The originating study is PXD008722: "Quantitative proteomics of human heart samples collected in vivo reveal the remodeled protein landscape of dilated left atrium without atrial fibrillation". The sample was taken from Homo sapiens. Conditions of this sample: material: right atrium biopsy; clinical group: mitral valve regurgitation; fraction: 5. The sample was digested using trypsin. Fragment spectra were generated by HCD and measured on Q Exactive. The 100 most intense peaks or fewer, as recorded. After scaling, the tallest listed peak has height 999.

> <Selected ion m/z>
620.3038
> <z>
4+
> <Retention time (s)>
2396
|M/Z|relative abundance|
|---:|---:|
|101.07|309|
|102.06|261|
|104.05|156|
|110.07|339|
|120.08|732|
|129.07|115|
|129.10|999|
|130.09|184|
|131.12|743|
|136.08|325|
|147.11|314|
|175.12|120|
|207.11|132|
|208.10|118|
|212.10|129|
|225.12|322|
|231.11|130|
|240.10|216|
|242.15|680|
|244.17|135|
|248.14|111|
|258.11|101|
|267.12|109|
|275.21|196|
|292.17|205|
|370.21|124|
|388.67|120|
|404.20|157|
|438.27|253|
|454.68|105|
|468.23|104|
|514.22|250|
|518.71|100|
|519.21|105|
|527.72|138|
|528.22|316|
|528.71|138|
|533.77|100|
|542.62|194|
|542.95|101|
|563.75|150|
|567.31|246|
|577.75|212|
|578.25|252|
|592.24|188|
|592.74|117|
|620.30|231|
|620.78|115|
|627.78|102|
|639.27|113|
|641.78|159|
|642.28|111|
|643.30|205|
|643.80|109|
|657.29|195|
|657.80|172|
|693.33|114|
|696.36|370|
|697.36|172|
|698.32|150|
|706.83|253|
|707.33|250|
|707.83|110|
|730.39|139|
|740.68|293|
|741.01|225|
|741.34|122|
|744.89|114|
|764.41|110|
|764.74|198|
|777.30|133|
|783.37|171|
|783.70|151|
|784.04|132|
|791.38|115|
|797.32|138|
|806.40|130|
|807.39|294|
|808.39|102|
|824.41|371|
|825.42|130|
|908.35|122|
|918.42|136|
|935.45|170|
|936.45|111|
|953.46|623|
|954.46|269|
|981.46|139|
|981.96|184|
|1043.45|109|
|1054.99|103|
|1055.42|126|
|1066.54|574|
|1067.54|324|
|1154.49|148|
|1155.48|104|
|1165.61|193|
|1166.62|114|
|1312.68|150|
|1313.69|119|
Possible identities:
- LQQFFN(-nh3)HHMFVLEQEEYKK [0.70]
Labelled peaks:
- 101.07: immonium Q
- 102.06: immonium E
- 104.05: immonium M
- 110.07: immonium H
- 120.08: immonium F
- 129.10: y1-H2O+
- 130.09: y1-NH3+
- 136.08: immonium Y
- 147.11: y1+
- 225.12: b2-NH3+
- 240.10: int. EQ-H2O
- 242.15: b2+
- 258.11: int. EQ
- 275.21: y2+
- 292.17: int. YK
- 370.21: b3+
- 404.20: y6-NH3++
- 438.27: y3+
- 468.23: y7-H2O++
- 519.21: int. FN(-nh3)HH
- 533.77: y8++
- 567.31: y4+
- 620.30: prec++++
- 657.29: b10++
- 657.80: b10++ isotope
- 696.36: y5+
- 697.36: y5+ isotope
- 698.32: b11-NH3++
- 706.83: b11++
- 707.33: b11++ isotope
- 707.83: b11++ 2nd isotope
- 806.40: y6-H2O+
- 807.39: y6-NH3+
- 808.39: y6-NH3+ isotope
- 824.41: y6+
- 825.42: y6+ isotope
- 935.45: y7-H2O+
- 936.45: y7-H2O+ isotope
- 953.46: y7+
- 954.46: y7+ isotope
- 981.46: y15++
- 981.96: y15++ isotope
- 1054.99: y16++
- 1066.54: y8+
- 1067.54: y8+ isotope
- 1165.61: y9+
- 1166.62: y9+ isotope
- 1312.68: y10+
- 1313.69: y10+ isotope